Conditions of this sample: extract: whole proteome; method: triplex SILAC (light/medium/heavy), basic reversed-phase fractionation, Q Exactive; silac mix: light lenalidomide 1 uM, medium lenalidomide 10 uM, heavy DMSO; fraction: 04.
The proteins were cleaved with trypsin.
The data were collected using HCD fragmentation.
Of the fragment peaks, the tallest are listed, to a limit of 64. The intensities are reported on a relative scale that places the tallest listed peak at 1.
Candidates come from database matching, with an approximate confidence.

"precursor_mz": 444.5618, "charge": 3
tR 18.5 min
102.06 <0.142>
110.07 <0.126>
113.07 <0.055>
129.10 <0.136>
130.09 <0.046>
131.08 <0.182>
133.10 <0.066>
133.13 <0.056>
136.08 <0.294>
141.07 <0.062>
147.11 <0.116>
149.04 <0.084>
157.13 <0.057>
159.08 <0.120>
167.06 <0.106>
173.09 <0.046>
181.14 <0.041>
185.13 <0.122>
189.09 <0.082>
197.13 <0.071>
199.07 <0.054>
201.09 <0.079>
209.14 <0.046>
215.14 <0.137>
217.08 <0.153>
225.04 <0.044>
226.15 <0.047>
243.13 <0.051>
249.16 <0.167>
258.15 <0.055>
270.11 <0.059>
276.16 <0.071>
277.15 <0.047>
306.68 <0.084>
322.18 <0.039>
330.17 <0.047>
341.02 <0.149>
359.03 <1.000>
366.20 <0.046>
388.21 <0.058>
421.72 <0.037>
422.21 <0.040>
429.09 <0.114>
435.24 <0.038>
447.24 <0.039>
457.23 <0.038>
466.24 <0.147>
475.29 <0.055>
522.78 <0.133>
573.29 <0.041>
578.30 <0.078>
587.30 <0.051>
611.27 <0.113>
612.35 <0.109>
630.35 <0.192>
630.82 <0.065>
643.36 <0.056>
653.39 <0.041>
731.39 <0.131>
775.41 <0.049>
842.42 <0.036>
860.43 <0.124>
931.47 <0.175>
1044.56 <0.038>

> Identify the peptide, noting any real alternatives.
ASELAETPKEEK
ID confidence: almost certain, 99%
Next best: none

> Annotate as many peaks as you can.
mz,ion
102.06,imm. E
129.10,y1-H2O+
130.09,y1-NH3+
131.08,a2+
141.07,b2-H2O+
147.11,y1+
159.08,b2+
258.15,y2-H2O+
270.11,b3-H2O+
276.16,y2+
330.17,internal-SEL
366.20,y6++
421.72,y7-H2O++
422.21,y7-H2O++ isotope
457.23,y8-H2O++
466.24,y8++
522.78,y9++
578.30,y10-H2O++
587.30,y10++
630.35,y5+
630.82,y11++
731.39,y6+
842.42,y7-H2O+
860.43,y7+
931.47,y8+
1044.56,y9+